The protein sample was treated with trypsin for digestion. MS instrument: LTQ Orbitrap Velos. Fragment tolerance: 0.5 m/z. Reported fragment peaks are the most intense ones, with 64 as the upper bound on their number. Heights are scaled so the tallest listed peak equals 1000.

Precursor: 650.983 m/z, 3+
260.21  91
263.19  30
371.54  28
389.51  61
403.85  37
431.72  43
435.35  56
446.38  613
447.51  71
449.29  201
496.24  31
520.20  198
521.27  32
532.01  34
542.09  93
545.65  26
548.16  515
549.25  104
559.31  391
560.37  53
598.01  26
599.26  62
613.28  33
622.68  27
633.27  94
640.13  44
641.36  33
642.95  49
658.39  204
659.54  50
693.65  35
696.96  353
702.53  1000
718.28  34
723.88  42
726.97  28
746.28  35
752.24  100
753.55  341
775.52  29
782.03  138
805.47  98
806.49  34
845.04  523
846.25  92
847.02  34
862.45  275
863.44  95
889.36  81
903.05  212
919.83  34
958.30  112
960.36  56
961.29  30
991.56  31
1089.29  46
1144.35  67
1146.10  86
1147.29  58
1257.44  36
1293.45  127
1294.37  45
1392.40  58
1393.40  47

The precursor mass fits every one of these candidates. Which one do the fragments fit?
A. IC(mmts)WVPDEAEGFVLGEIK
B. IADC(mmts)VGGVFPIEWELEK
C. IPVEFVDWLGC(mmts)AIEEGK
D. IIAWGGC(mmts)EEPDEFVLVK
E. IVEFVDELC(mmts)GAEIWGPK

Best fit: A
Totals of matched b and y ions: 24 for A, 6 for B, 1 for C, 3 for D and 3 for E.

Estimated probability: 99%
Marked peaks: 260.21: y2, 263.19: b2, 431.72: y8(2+), 446.38: y4, 447.51: y4 M+1, 449.29: b3, 496.24: y9(2+), 520.20: a4, 532.01: y10(2+), 548.16: b4, 549.25: b4 M+1, 559.31: y5, 560.37: y5 M+1, 658.39: y6, 659.54: y6 M+1, 696.96: b12(2+), 702.53: y13(2+), 752.24: y14(2+), 753.55: b13(2+), 782.03: b14(2+), 805.47: y7, 806.49: y7 M+1, 845.04: y15(2+), 862.45: y8, 863.44: y8 M+1, 889.36: b7, 903.05: b16(2+), 960.36: b8, 961.29: b8 M+1, 991.56: y9, 1089.29: b9, 1293.45: b11, 1294.37: b11 M+1